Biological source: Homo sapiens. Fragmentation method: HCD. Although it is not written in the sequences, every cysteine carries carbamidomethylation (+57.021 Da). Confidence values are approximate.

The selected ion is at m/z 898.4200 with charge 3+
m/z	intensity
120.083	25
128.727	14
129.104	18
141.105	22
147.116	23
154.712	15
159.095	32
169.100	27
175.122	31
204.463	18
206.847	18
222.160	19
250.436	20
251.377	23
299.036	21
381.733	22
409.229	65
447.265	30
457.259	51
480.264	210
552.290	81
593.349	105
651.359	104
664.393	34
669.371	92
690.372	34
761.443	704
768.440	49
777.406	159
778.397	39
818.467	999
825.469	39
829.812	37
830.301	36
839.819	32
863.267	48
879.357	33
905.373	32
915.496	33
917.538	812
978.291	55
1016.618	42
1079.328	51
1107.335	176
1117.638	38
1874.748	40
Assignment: CEEWVCDEPKDQTVVGPALAAYR (90%)
PTMs: only the fixed ones
Theoretical neutral mass: 2692.2261 Da
Precursor mass error: +4.5 ppm
Explained intensity: 69%
Backbone bonds with an ion: 9 of 22
Protein match: CCN family member 2 (CCN2, P29279)
Neutral mass: 2692.238 Da
Ion assignments: {"818.467": "y8", "917.538": "y9", "761.443": "y7", "480.264": "y4", "593.349": "y5", "669.371": "internal PKDQTV", "409.229": "y3", "664.393": "y6", "915.496": "y17 2+", "159.095": "Imm-W", "175.122": "y1", "169.100": "internal PA", "141.105": "internal PA-CO"}